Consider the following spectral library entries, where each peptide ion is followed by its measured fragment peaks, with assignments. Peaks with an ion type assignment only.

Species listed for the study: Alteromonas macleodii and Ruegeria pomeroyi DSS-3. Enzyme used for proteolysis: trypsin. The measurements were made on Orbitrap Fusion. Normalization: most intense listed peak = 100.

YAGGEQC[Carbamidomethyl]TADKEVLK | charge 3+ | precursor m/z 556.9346
207.113 100 a(2)
235.107 24 b(2)
260.196 24 y(2)
587.795 11 y(10)-NH3 2+
616.404 15 y(5)
717.847 28 y(13) 2+
753.376 13 y(14) 2+
802.467 12 y(7)
903.510 16 y(8)
1063.543 19 y(9)
How sure: 0.99

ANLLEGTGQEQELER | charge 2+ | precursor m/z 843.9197
158.092 6 a(2)
169.061 10 b(2)-NH3
175.119 27 y(1)
186.087 100 b(2)
199.180 10 int LL-CO
200.139 6 int NL-CO
215.139 7 int LE-CO
227.175 7 int LL
228.134 6 int NL
243.133 8 int LE
271.176 14 a(3)
282.144 2 b(3)-NH3
297.118 2 int GQE-H2O
299.171 87 b(3)
304.162 9 y(2)
315.129 2 int GQE
341.218 5 int NLL
384.261 6 a(4)
395.229 2 b(4)-NH3
412.256 9 b(4)
417.243 10 y(3)
541.298 4 b(5)
546.292 7 y(4)
674.344 15 y(5)
803.391 12 y(6)
835.411 4 prec-NH3 2+
931.454 7 y(7)
971.447 2 y(8)-NH3
988.467 42 y(8)
1089.514 20 y(9)
1128.528 7 y(10)-H2O
1129.528 8 y(10)-H2O 13C
1146.537 100 y(10)
1257.567 21 y(11)-H2O
1275.580 79 y(11)
1370.662 2 y(12)-H2O
1388.663 27 y(12)
1501.748 2 y(13)
1502.750 2 y(13) 13C
How sure: 0.99